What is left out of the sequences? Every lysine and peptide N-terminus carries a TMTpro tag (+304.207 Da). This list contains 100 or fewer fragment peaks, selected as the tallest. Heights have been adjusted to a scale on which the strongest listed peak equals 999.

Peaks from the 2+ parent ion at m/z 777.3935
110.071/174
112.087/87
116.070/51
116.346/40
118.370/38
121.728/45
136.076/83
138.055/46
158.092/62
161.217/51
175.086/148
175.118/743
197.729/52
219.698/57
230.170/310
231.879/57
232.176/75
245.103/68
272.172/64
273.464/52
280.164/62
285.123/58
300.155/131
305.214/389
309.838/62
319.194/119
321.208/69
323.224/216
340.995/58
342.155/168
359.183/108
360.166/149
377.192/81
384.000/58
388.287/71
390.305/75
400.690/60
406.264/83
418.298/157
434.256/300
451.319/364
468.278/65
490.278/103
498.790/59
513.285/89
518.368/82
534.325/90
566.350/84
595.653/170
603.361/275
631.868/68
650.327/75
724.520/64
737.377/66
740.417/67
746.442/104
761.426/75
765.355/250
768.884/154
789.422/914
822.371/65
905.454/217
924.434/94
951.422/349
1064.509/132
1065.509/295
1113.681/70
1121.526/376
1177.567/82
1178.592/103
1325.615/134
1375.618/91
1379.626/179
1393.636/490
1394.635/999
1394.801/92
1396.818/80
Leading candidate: ESEDGELLW[+15.9949]R
P(correct): 90%
Other possibilities: none in contention
Molecular formula: C61[13C]7H105N15[15N]2O24; Theoretical neutral mass: 1552.7694 Da; Protein match: Regulator of microtubule dynamics protein 1 (Rmdn1, Q9DCV4); Residues: 106-115; Protein's organism: Mus musculus
Labelled peaks:
m/z 112.09: Imm-R-NH3
m/z 158.09: y1-NH3+
m/z 175.12: y1+
m/z 300.16: internal GEL
m/z 305.21: whole tag
m/z 359.18: y2-H2O+
m/z 360.17: y2-NH3+
m/z 377.19: y2+
m/z 406.26: a1+
m/z 434.26: b1+
m/z 490.28: y3+
m/z 603.36: y4+
m/z 650.33: b3+
m/z 765.36: b4+
m/z 768.88: precursor-NH3++
m/z 789.42: y6+
m/z 822.37: b5+
m/z 951.42: b6+
m/z 1064.51: b7+

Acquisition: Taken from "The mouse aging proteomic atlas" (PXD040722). Species: Mus musculus. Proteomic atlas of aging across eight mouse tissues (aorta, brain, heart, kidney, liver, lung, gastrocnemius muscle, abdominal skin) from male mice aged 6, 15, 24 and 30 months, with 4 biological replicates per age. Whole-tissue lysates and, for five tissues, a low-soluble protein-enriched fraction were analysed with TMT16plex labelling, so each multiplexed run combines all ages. Conditions of this sample: strain: C57BL/6J; genotype: wild type; mixed in run: ages 6, 15, 24 and 30 months. Cleavage enzyme: trypsin. Spectrometer: Orbitrap Fusion Lumos.